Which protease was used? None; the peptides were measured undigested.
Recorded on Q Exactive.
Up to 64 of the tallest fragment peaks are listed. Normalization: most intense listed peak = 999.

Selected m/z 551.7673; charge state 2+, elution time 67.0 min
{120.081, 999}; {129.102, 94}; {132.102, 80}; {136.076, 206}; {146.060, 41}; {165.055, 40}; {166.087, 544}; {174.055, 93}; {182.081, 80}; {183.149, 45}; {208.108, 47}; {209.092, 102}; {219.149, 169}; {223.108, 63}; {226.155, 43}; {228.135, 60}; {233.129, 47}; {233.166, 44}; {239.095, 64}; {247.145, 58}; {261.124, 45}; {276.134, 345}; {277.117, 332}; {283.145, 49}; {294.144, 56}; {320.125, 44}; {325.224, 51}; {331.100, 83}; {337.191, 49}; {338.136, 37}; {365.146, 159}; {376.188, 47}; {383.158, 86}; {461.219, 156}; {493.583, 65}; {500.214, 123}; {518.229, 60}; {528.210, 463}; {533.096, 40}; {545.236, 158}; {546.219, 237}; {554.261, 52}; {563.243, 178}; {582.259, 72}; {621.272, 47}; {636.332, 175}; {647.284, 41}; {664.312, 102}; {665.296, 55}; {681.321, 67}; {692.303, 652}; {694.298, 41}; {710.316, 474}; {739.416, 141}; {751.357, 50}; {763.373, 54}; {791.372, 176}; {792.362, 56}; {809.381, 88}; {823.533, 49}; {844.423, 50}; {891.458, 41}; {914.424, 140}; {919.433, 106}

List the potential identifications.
{"QPSSYFVQF": "99%"}

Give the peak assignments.
immonium F: 120.081
immonium Y: 136.076
y1+: 166.087
b2-H2O+: 208.108
b2-NH3+: 209.092
internal-FV-CO: 219.149
internal-VQ: 228.135
internal-FV: 247.145
y2-H2O+: 276.134
y2-NH3+: 277.117
y2+: 294.144
internal-SSY-H2O: 320.125
internal-SSY: 338.136
y3-NH3+: 376.188
b4-NH3+: 383.158
b5-H2O+: 545.236
b5-NH3+: 546.219
b5+: 563.243
internal-PSSYF: 582.259
internal-PSSYFV: 681.321
b6-H2O+: 692.303
b6+: 710.316
b7-H2O+: 791.372
b7-NH3+: 792.362
b7+: 809.381
b8-H2O+: 919.433

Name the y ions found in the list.
y1 and y2.

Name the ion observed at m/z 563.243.
For m/z 563.243, the assignment is b5+: the first 5 residues (QPSSY), charge 1+.

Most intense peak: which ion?
At m/z 120.081 the ion is immonium F, which denotes the immonium ion of phenylalanine.

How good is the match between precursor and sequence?
Theory gives m/z 551.7638; the error is then +6.3 ppm.